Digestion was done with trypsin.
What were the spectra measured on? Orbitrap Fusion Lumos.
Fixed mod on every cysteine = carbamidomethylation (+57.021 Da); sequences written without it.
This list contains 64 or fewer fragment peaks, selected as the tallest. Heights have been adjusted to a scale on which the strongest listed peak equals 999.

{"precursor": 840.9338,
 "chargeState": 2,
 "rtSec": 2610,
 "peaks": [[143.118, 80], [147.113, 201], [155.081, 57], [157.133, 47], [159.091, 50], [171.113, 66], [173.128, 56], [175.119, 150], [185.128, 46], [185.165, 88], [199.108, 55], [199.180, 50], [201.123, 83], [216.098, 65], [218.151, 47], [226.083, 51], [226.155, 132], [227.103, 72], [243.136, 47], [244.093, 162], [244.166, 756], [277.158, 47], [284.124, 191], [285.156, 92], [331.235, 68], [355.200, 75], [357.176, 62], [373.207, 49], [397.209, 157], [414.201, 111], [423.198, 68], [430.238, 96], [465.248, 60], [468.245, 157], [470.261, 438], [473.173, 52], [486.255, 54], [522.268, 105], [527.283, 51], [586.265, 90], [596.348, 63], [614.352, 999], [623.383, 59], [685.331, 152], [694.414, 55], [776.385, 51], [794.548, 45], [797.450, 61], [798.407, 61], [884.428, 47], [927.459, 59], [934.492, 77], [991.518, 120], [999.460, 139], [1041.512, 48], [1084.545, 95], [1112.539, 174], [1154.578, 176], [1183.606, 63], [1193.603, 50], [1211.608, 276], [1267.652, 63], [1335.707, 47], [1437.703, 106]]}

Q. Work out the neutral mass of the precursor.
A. Result 1679.853 Da; calc: (m/z − 1.00728) × 2.

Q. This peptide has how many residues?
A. It contains 15 residues.

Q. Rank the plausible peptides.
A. GLNEIYGHDLVPEPK
How sure: 99%

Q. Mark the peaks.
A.
143.12,a2
147.11,y1
171.11,b2
199.11,int. PE-28
216.10,int. NE-28
226.08,int. NE-18
226.16,y2-18
227.10,int. PE
243.14,int. EI
244.09,int. NE
244.17,y2
285.16,b3
355.20,y3-18
357.18,int. LNE
373.21,y3
414.20,b4
423.20,int. GHDL
465.25,int. HDLV
470.26,y4
527.28,b5
797.45,y7
884.43,b8
934.49,y8
991.52,y9
999.46,b9
1084.55,a10
1112.54,b10
1154.58,y10
1183.61,a11
1193.60,b11-18
1211.61,b11
1437.70,b13

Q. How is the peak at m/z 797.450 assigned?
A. The ion observed at m/z 797.450 is y7. It represents the last 7 residues (DLVPEPK), charge 1+.

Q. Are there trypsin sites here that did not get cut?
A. It has none.

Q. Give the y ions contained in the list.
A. y1, y2, y3, y4, y7, y8, y9 and y10.

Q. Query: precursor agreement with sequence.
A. A theoretical m/z of 840.9332 puts the error at +0.7 ppm.